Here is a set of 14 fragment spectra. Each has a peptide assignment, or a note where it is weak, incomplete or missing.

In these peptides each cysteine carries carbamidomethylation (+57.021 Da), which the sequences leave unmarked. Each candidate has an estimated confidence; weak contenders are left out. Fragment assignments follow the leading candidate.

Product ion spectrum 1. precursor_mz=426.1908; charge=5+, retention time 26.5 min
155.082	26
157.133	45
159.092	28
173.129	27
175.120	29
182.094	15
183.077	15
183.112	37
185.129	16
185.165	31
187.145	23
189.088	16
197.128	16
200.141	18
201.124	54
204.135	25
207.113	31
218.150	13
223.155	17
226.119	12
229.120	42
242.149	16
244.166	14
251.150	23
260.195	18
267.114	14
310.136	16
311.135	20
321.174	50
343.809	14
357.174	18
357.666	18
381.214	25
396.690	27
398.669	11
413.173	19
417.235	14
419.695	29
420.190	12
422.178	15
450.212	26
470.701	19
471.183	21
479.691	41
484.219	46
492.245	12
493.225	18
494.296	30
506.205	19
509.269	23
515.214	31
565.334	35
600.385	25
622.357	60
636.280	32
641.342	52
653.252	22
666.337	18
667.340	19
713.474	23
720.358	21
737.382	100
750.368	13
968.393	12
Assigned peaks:
204.14,y2
492.25,y5
422.18,y8++
479.69,y9++
515.21,y10++
636.28,y12++
493.23,b8++
413.17,y8-H2O++
471.18,y9-NH3++
506.21,y10-H2O++
182.09,b2-H2O
183.08,b2-NH3
311.14,b3-NH3
419.70,b7-H2O++
420.19,b7-NH3++
968.39,b8-NH3
484.22,b8-H2O++
Possible sequences:
1) QAQQERDELADEIANSSGK, carrying a calcium ion in place of two protons (+37.947 Da) at an undetermined site, probability 40%

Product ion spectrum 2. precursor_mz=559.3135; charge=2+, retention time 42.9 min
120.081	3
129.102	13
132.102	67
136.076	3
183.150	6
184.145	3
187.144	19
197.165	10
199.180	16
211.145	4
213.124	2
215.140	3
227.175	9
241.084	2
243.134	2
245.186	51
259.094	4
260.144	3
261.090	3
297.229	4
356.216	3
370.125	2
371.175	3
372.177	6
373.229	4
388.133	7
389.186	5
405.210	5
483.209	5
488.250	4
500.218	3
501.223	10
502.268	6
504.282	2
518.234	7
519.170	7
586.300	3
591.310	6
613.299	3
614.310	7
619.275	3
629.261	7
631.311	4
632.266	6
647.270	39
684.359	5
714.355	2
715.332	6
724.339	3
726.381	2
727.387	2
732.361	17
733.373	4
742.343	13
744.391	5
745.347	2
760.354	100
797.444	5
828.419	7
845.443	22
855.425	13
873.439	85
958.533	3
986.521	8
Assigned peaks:
132.10,y1
245.19,y2
260.14,b2
389.19,b3
647.27,b5
760.35,b6
873.44,b7
986.52,b8
227.18,y2-H2O
371.18,b3-H2O
500.22,b4-H2O
629.26,b5-H2O
742.34,b6-H2O
855.43,b7-H2O
619.28,a5
732.36,a6
845.44,a7
958.53,a8
215.14,int(EI-CO)
241.08,int(EE-H2O)
243.13,int(EI)
259.09,int(EE)
261.09,int(ME)
356.22,int(EIL)
370.13,int(EEE-H2O)
372.18,int(EEI)
388.13,int(EEE)
501.22,int(EEEI)
Possible sequences:
1) KMEEEILLL, probability 99%
Chemical formula: C50H88N10O16S
Explained intensity: 72%
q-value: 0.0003
Source protein: Myosin-10 (MYH10, P35580)
Protein positions: 982-990
Termini: one end was not made by the enzyme

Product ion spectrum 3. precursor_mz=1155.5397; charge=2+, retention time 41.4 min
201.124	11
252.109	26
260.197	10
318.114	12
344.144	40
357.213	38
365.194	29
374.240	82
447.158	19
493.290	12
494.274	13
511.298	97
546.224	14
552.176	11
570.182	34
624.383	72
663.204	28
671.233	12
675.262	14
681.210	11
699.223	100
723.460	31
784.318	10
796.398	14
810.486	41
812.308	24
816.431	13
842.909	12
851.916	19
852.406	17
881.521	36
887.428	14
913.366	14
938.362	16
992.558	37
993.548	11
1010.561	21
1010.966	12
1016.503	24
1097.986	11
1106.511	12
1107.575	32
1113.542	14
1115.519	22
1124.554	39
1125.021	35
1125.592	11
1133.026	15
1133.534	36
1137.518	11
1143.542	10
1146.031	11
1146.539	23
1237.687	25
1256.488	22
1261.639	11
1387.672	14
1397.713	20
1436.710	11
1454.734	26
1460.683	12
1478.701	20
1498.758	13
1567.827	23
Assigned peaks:
260.20,y2
374.24,y3
511.30,y4
624.38,y5
723.46,y6
810.49,y7
881.52,y8
1010.56,y9
1237.69,y11
1397.71,y12
1498.76,y13
344.14,b3
546.22,b5
699.22,b6
812.31,b7
913.37,b8
357.21,y3-NH3
493.29,y4-H2O
494.27,y4-NH3
992.56,y9-H2O
993.55,y9-NH3
1107.58,y10-NH3
681.21,b6-H2O
201.12,a2
671.23,a6
784.32,a7
1146.54,precursor-H2O++
252.11,int(HN)
318.11,int(DMA)
365.19,int(LHN)
447.16,int(EDMA)
Possible sequences:
1) VEDMAELTCLNEASVLHNLK with an aluminium ion in place of three protons (+23.958 Da); the site is not settled, probability 90%

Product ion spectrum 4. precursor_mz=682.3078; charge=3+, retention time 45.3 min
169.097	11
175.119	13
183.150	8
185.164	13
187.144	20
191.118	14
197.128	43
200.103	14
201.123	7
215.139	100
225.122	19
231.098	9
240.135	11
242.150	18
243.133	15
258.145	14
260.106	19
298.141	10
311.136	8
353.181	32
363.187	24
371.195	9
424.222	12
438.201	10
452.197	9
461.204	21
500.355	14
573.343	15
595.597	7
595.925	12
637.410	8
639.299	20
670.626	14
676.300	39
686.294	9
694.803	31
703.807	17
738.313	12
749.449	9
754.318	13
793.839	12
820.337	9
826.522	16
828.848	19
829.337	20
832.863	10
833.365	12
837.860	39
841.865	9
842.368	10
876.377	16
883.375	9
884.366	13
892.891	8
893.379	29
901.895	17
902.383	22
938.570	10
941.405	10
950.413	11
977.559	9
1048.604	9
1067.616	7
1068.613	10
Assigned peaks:
363.19,y3
639.30,y5
754.32,y6
883.38,y7
738.31,y12++
837.86,y14++
901.90,y15++
243.13,b2
371.20,b3
258.15,y2-H2O
793.84,y13-NH3++
828.85,y14-H2O++
829.34,y14-NH3++
892.89,y15-H2O++
893.38,y15-NH3++
225.12,b2-H2O
353.18,b3-H2O
424.22,b4-H2O
215.14,a2
676.30,precursor-H2O+++
200.10,int(QA)
242.15,int(LQ)
Possible sequences:
1) ELQAQIAELQEDFESEK + a potassium ion in place of a proton (+37.956 Da) (site open), probability 40%

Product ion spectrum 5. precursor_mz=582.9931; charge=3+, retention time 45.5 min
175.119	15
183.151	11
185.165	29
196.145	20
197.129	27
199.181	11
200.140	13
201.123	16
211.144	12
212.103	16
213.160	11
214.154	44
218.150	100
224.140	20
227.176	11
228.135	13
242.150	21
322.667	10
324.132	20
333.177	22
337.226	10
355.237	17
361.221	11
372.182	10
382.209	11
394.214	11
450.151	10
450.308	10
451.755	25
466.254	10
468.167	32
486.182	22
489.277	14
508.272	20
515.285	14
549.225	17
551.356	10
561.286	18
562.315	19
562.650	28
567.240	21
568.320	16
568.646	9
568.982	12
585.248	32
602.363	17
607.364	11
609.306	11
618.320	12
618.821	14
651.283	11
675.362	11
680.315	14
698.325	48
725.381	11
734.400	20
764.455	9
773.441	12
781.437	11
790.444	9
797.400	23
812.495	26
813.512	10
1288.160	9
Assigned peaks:
218.15,y2
333.18,y3
486.18,y4
585.25,y5
698.33,y6
797.40,y7
242.15,b2
355.24,b3
200.14,y2-H2O
201.12,y2-NH3
468.17,y4-H2O
567.24,y5-H2O
680.32,y6-H2O
224.14,b2-H2O
337.23,b3-H2O
450.31,b4-H2O
551.36,b5-H2O
214.15,a2
185.17,int(VI-CO)
199.18,int(LL-CO)
212.10,int(PN)
213.16,int(VI)
227.18,int(LL)
382.21,int(PNAV)
Possible sequences:
1) QLLLTPNAVVIVEDAK plus an aluminium ion in place of three protons (+23.958 Da), site not determined, probability 90%
Source protein: Unconventional myosin-Ic (MYO1C, O00159)
Protein positions: 939-954

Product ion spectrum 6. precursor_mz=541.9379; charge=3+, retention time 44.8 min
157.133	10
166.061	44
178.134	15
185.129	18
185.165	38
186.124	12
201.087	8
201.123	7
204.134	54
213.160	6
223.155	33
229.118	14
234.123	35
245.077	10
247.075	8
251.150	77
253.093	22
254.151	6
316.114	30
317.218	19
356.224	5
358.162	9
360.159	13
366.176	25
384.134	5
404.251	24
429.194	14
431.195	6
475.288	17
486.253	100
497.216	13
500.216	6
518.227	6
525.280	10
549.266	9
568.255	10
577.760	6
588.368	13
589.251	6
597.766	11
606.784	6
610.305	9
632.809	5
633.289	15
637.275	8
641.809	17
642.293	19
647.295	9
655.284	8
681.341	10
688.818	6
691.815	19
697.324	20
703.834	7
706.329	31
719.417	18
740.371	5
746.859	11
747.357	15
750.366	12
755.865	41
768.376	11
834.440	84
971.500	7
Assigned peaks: no assignments
Possible sequences: no peptide assigned

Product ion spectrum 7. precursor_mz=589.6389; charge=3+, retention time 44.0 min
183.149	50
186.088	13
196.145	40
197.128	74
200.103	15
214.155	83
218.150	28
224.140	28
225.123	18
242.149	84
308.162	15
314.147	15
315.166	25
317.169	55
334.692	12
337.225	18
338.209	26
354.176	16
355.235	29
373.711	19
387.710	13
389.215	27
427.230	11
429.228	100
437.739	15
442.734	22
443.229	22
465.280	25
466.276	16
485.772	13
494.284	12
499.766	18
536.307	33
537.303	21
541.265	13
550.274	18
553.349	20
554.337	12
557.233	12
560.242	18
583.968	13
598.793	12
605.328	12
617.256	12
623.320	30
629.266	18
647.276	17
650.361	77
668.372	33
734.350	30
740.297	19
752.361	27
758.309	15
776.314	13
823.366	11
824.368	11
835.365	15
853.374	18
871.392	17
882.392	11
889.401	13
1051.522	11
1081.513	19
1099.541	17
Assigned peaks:
218.15,y2
389.22,y4
623.32,y6
776.31,y7
889.40,y8
1099.54,y10
550.27,y10++
242.15,b2
355.24,b3
554.34,b5
668.37,b6
315.17,y3-NH3
758.31,y7-H2O
871.39,y8-H2O
1081.51,y10-H2O
541.27,y10-H2O++
224.14,b2-H2O
225.12,b2-NH3
337.23,b3-H2O
338.21,b3-NH3
465.28,b4-H2O
537.30,b5-NH3
650.36,b6-H2O
214.16,a2
583.97,precursor-NH3+++
186.09,int(AN)
200.10,int(QA)
314.15,int(QAN)
427.23,int(LQAN)
Possible sequences:
1) QLLQANPILESFGNAK, carrying an aluminium ion in place of three protons (+23.958 Da) at an undetermined site, probability 90%
Source protein: Myosin-10 (MYH10, P35580)
Protein positions: 217-232

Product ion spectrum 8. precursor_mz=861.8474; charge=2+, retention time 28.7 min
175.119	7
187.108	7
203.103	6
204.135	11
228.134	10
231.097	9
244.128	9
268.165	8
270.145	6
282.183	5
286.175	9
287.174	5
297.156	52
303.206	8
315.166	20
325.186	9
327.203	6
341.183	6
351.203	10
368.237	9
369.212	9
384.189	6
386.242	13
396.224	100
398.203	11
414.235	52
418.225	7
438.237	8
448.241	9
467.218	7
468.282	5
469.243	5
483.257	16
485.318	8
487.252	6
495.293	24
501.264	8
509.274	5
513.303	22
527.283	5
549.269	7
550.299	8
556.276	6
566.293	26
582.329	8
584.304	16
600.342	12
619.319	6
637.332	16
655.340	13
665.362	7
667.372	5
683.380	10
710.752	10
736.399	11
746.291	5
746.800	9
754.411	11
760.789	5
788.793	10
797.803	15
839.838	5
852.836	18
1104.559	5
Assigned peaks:
204.14,y2
303.21,y3
418.23,y4
746.80,y13++
231.10,b2
710.75,b12++
788.79,b14++
187.11,y2-NH3
286.18,y3-NH3
203.10,a2
852.84,precursor-H2O++
Possible sequences:
1) TEMEDLMSSKDDVGK and a calcium ion in place of two protons (+37.947 Da), position not fixed by the fragments, probability 30%

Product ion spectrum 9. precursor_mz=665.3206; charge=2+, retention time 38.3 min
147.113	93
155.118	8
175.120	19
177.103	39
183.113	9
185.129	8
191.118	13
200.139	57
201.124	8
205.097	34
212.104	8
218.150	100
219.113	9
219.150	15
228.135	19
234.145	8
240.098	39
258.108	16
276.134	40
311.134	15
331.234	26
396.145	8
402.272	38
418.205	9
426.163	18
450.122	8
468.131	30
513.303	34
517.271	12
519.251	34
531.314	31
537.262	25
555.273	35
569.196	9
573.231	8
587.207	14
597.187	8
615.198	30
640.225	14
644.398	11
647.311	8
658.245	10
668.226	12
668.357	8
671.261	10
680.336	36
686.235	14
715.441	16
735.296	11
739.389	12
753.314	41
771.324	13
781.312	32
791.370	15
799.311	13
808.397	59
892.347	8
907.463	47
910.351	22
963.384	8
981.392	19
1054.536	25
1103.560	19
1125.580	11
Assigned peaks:
147.11,y1
218.15,y2
331.23,y3
402.27,y4
531.31,y5
644.40,y6
715.44,y7
258.11,b2
468.13,b4
615.20,b5
686.24,b6
200.14,y2-H2O
201.12,y2-NH3
513.30,y5-H2O
240.10,b2-H2O
311.13,b3-H2O
450.12,b4-H2O
597.19,b5-H2O
668.23,b6-H2O
781.31,b7-H2O
910.35,b8-H2O
981.39,b9-H2O
587.21,a5
658.25,a6
185.13,int(AL)
191.12,int(FA-CO)
219.11,int(FA)
Possible sequences:
1) EQADFALEALAK + an aluminium ion in place of three protons (+23.958 Da) (site open), probability 45%
2) EQADFAIEALAK plus an aluminium ion in place of three protons (+23.958 Da), site not determined, probability 45%
The sequence fits with Ile and with Leu.

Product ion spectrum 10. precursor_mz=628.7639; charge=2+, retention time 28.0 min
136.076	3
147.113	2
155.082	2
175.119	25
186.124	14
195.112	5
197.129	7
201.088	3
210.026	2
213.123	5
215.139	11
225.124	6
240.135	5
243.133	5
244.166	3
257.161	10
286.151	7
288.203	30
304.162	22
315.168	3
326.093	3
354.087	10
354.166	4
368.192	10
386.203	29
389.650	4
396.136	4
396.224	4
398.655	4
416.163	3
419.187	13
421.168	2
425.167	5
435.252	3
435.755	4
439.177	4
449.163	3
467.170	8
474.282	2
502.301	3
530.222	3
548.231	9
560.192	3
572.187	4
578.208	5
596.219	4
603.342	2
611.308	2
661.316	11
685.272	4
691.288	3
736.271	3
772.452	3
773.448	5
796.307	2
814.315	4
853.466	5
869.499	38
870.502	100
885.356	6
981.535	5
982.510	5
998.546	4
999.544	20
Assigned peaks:
175.12,y1
304.16,y2
419.19,y3
548.23,y4
661.32,y5
814.32,y6
885.36,y7
243.13,b2
596.22,b5
286.15,y2-H2O
530.22,y4-H2O
796.31,y6-H2O
398.66,y6-H2O++
225.12,b2-H2O
354.17,b3-H2O
578.21,b5-H2O
691.29,b6-H2O
215.14,a2
354.09,int(EAE(+23.96))
396.14,int(E(+23.96)LE)
467.17,int(LEAE(+23.96))
Possible sequences:
1) ELEAELEDER, carrying an aluminium ion in place of three protons (+23.958 Da) at an undetermined site, probability 90%
Source protein: Myosin-10 (MYH10, P35580)
Protein positions: 1600-1609

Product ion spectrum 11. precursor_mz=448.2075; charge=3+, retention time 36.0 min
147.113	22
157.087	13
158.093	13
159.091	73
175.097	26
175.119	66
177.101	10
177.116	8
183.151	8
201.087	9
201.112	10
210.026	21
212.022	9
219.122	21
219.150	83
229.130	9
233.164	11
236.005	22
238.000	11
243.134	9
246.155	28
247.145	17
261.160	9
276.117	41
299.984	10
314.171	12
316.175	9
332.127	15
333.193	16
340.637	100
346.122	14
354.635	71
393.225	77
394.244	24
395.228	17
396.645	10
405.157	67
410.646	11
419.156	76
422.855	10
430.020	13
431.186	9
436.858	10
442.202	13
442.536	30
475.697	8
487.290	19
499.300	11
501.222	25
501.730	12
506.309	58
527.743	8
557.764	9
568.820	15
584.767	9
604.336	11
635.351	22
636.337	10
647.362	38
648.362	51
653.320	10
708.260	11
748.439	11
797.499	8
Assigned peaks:
175.12,y1
246.16,y2
393.23,y3
506.31,y4
635.35,y5
501.22,y9++
557.76,y10++
708.26,b7
158.09,y1-NH3
229.13,y2-NH3
442.20,precursor-H2O+++
442.54,precursor-NH3+++
Possible sequences:
1) NNLAGAEELFAR plus a calcium ion in place of two protons (+37.947 Da), site not determined, probability 90%
Source protein: Clathrin heavy chain 1 (CLTC, Q00610)
Protein positions: 355-366

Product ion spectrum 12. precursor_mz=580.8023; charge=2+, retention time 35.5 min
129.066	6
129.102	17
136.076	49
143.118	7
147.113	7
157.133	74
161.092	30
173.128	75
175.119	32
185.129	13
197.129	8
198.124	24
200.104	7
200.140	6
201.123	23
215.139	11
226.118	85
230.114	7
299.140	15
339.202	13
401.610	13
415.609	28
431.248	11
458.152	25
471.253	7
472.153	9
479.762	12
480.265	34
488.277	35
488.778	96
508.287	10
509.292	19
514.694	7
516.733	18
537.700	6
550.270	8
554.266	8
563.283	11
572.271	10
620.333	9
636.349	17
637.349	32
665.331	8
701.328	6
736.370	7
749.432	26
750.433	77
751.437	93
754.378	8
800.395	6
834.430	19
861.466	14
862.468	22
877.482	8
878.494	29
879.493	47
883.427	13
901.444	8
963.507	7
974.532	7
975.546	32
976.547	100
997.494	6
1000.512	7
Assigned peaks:
161.09,y2
201.12,b2
754.38,b7
901.44,b8
1000.51,b9
736.37,b7-H2O
883.43,b8-H2O
173.13,a2
Possible sequences:
1) SLESLHSFVAA, probability 50%

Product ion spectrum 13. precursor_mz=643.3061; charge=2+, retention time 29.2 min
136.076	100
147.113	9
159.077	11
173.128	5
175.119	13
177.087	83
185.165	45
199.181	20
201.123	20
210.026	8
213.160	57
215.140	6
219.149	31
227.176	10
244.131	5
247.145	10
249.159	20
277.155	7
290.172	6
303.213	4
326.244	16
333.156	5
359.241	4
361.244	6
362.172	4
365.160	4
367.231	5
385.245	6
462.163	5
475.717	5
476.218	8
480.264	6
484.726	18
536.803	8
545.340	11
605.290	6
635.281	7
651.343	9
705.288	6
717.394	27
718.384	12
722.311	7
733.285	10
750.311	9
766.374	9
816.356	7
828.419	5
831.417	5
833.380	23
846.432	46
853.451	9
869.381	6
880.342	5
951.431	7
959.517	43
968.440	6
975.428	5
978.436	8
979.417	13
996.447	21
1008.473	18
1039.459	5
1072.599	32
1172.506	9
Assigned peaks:
177.09,y2
290.17,y3
1039.46,y10
247.15,b2
362.17,b3
605.29,b5
833.38,b8
996.45,b9
159.08,y2-H2O
816.36,b8-NH3
978.44,b9-H2O
979.42,b9-NH3
219.15,a2
136.08,immonium Y
Possible sequences:
1) VFDKDGNGYISA, probability 99%
Chemical formula: C57H84N14O20
Explained intensity: 34%
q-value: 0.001
Source protein: Calmodulin-1 (CALM1, P0DP23)
Protein positions: 92-103
Termini: one end was not made by the enzyme

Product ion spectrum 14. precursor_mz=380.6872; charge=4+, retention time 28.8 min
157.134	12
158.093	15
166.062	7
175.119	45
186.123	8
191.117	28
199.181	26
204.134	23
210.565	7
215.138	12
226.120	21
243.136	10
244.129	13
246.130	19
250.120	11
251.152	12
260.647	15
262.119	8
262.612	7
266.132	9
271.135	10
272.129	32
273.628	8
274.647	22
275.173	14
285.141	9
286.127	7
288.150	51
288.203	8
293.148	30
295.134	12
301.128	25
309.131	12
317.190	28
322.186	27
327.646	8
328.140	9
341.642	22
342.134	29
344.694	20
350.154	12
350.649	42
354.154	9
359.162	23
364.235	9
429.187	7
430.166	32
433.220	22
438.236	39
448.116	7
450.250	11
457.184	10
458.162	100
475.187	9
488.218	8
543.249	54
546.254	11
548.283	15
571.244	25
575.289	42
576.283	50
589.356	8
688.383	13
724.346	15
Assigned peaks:
204.13,y2
275.17,y3
438.24,y4
575.29,y5
288.15,y5++
688.38,y6
344.69,y6++
244.13,b2
186.12,y2-H2O
226.12,b2-H2O
Possible sequences:
1) DKAD(-18.01)FCIIHYAGK, probability 40%
2) D(-18.01)KADFCIIHYAGK, probability 40%
The peaks do not settle the modification site.

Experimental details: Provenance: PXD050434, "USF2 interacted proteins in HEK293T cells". Sample source (organism): Homo sapiens. Recorded for this sample: strain: HEK293T; material: cells; genotype: overexpression of GFP-USF2; treatment: GFP-Trap pull-down (bait GFP-USF2); extract: GFP-Trap eluate. The digestion used trypsin. Fragmentation: HCD; instrument: Orbitrap Exploris 240.